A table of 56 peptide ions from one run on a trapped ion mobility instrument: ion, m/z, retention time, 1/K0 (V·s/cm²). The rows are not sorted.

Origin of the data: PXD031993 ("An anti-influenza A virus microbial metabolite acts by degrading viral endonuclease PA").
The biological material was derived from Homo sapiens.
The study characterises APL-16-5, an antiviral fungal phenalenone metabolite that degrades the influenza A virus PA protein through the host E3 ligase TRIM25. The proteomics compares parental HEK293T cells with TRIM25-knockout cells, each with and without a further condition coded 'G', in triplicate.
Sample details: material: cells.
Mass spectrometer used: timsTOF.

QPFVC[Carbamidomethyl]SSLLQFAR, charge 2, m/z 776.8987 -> 1/K0 1.090, RT 69.6 min
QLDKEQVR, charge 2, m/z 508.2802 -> 1/K0 0.885, RT 6.5 min
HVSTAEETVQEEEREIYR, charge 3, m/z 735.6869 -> 1/K0 0.997, RT 34.0 min
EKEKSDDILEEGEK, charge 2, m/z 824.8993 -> 1/K0 1.053, RT 11.6 min
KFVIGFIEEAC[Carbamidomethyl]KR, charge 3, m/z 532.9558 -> 1/K0 0.845, RT 45.5 min
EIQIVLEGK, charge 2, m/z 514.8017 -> 1/K0 0.850, RT 40.8 min
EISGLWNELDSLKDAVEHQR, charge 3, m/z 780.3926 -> 1/K0 1.004, RT 78.2 min
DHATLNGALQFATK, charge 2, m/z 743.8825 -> 1/K0 1.020, RT 38.8 min
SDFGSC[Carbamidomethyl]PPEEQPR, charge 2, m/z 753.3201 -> 1/K0 0.984, RT 17.4 min
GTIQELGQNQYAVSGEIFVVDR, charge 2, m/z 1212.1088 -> 1/K0 1.289, RT 68.1 min
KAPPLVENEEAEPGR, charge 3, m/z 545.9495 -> 1/K0 0.833, RT 17.4 min
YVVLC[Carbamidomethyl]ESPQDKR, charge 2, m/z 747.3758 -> 1/K0 1.064, RT 19.7 min
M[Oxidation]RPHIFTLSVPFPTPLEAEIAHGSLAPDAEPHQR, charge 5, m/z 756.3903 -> 1/K0 1.076, RT 72.3 min
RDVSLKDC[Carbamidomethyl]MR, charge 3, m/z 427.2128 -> 1/K0 0.762, RT 10.6 min
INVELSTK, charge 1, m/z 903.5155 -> 1/K0 1.230, RT 24.5 min
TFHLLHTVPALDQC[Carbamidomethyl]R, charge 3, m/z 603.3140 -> 1/K0 0.899, RT 43.1 min
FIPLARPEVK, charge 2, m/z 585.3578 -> 1/K0 0.947, RT 33.2 min
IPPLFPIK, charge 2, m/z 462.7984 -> 1/K0 0.802, RT 62.9 min
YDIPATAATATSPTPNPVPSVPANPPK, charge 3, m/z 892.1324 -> 1/K0 0.999, RT 52.2 min
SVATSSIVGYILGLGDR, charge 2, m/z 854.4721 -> 1/K0 1.070, RT 87.2 min
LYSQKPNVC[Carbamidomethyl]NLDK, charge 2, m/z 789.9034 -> 1/K0 1.069, RT 18.4 min
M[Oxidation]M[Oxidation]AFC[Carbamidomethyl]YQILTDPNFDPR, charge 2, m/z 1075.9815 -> 1/K0 1.211, RT 68.7 min
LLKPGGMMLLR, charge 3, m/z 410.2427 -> 1/K0 0.795, RT 47.3 min
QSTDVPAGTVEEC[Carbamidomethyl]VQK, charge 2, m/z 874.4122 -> 1/K0 1.081, RT 24.9 min
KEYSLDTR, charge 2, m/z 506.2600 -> 1/K0 0.850, RT 9.8 min
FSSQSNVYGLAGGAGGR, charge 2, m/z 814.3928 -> 1/K0 1.049, RT 33.2 min
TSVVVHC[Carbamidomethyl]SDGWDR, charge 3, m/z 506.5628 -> 1/K0 0.779, RT 20.6 min
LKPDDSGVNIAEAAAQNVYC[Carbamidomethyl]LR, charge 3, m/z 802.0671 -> 1/K0 0.960, RT 62.4 min
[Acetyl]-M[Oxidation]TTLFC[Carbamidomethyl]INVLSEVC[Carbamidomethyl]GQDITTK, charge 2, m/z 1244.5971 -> 1/K0 1.332, RT 71.3 min
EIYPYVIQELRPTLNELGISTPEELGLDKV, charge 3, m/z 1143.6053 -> 1/K0 1.115, RT 88.2 min
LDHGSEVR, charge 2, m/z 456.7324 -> 1/K0 0.817, RT 8.4 min
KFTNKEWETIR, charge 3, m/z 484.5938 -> 1/K0 0.819, RT 20.1 min
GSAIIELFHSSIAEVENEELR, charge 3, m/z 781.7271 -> 1/K0 0.935, RT 82.1 min
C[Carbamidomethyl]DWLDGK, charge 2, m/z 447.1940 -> 1/K0 0.813, RT 29.1 min
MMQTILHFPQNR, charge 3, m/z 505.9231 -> 1/K0 0.802, RT 45.9 min
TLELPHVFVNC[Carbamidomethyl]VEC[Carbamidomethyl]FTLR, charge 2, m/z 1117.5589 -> 1/K0 1.253, RT 79.8 min
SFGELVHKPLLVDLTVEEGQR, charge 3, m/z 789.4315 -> 1/K0 0.954, RT 61.3 min
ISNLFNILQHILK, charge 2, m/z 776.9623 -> 1/K0 1.092, RT 87.6 min
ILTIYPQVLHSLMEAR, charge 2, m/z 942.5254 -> 1/K0 1.244, RT 78.9 min
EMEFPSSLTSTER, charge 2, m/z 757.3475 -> 1/K0 1.033, RT 46.4 min
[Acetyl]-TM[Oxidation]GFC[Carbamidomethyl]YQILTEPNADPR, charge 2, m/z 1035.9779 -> 1/K0 1.178, RT 44.9 min
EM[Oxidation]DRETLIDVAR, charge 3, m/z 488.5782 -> 1/K0 0.824, RT 28.9 min
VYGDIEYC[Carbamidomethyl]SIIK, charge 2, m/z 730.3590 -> 1/K0 1.028, RT 51.5 min
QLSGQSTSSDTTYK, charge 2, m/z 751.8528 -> 1/K0 1.002, RT 9.1 min
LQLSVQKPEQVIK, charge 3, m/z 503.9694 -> 1/K0 0.812, RT 35.5 min
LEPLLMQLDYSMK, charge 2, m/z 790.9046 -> 1/K0 1.049, RT 77.7 min
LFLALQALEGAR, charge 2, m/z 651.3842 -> 1/K0 0.951, RT 76.9 min
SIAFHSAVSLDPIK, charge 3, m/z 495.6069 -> 1/K0 0.780, RT 48.9 min
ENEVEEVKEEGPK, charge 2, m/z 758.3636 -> 1/K0 1.018, RT 13.7 min
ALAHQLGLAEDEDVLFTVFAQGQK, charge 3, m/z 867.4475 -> 1/K0 0.999, RT 81.4 min
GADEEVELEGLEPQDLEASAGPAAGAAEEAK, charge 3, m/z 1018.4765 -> 1/K0 1.062, RT 62.9 min
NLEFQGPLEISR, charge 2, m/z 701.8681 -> 1/K0 0.987, RT 56.7 min
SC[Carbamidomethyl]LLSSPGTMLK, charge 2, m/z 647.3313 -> 1/K0 0.951, RT 46.1 min
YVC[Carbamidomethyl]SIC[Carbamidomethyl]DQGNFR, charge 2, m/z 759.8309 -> 1/K0 1.029, RT 28.9 min
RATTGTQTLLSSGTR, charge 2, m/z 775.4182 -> 1/K0 1.056, RT 16.0 min
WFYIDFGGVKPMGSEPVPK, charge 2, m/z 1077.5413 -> 1/K0 1.237, RT 73.7 min